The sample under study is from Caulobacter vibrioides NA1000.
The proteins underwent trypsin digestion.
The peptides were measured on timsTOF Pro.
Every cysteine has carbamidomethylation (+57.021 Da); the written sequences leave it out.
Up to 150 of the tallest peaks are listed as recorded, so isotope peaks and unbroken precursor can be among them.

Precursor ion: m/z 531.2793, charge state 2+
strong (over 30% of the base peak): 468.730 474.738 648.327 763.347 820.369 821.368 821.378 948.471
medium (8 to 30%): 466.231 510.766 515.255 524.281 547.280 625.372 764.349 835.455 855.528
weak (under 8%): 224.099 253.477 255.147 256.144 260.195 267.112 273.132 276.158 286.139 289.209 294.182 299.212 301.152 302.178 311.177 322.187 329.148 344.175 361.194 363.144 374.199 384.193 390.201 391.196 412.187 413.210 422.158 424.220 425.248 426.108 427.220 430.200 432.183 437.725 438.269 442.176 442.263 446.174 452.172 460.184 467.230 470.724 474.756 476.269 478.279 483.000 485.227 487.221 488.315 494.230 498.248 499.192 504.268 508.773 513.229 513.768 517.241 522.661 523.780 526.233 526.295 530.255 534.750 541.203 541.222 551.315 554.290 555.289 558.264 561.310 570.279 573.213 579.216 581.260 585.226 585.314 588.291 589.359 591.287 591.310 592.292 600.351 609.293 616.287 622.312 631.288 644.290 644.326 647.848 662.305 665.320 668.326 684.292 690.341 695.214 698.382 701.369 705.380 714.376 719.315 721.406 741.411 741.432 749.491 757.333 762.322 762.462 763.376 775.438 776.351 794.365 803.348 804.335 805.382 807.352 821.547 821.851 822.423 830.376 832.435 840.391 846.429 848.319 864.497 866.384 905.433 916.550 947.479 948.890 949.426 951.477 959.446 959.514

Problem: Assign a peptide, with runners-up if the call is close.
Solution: LKGDTWWR
Assignment confidence: 99%

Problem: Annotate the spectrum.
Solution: {"948.471": "y(7)", "474.738": "y(7) 2+", "820.369": "y(6)", "648.327": "y(4)", "821.378": "y(6) iso1", "821.368": "y(6) iso1", "763.347": "y(5)", "764.349": "y(5) iso1", "547.280": "y(3)", "466.231": "y(7)-NH3 2+", "344.175": "y(2)-NH3", "498.248": "b(5)-NH3", "301.152": "int. KGD", "460.184": "int. GDTW", "299.212": "b(3)", "631.288": "y(4)-NH3", "361.194": "y(2)", "701.369": "b(6)", "803.348": "y(6)-NH3"}

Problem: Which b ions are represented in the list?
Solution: b3 and b6.

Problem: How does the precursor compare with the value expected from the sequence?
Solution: Against the calculated m/z of 531.2800, the error is -1.3 ppm.

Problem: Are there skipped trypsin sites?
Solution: The number of missed sites is 1: after K2.

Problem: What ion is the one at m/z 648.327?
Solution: The m/z 648.327 peak is y(4), meaning the last 4 residues (TWWR), charge 1+.